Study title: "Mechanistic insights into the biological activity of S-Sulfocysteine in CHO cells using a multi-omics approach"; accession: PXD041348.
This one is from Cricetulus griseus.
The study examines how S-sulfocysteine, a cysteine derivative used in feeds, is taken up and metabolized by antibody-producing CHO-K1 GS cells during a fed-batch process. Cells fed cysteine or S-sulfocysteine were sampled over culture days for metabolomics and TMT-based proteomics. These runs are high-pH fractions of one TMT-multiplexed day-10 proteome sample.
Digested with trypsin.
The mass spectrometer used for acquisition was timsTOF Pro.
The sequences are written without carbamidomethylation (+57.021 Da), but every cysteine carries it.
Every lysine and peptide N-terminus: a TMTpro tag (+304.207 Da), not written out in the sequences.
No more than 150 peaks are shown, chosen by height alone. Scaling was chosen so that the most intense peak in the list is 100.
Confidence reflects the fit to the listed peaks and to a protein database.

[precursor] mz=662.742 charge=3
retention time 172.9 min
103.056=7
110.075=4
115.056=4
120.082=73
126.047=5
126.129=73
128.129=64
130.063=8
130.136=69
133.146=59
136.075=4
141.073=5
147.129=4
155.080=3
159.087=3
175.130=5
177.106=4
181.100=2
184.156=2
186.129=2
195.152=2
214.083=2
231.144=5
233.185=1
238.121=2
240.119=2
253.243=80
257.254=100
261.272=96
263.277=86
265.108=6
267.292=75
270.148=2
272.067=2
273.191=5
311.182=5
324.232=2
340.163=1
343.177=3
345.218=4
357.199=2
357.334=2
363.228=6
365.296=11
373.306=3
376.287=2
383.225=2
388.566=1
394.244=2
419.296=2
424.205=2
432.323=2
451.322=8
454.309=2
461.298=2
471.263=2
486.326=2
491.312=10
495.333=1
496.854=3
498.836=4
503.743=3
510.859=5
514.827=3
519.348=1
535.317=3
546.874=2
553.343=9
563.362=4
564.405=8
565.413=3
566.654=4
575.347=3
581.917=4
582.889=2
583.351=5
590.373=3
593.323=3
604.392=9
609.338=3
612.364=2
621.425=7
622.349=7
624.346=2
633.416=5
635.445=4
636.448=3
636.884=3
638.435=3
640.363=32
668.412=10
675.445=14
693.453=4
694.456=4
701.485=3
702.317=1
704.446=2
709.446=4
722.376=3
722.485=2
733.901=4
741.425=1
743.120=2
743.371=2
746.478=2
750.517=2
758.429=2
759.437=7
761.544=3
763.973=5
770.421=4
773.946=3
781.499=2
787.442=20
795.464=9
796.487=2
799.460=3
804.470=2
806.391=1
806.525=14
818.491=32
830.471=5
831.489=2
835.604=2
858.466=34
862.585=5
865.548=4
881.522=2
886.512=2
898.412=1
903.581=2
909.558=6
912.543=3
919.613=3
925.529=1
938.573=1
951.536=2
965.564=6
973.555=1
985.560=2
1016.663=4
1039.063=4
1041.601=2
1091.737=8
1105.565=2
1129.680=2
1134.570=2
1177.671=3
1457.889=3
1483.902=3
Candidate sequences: {"SVLVDFLISSGLK": "very likely, 90%"}
Mods: only the fixed ones | Molecular formula: C80[13C]14H158N16[15N]4O25 | Calculated mass: 1985.2058 Da | Share of listed intensity explained: 30% | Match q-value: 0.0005 | Neutral mass: 1985.204 Da | Residues whose order the peaks leave open: S1-V2, V4-D5, L7-S10
Fragment matches: 120.082 is imm. F, 126.129 is reporter, 130.136 is reporter, 128.129 is reporter, 133.146 is reporter, 818.491 is b5, 491.312 is b2, 604.392 is b3, 451.322 is y1, 564.405 is y2, 621.425 is y3, 965.564 is b6, 565.413 is y2 13C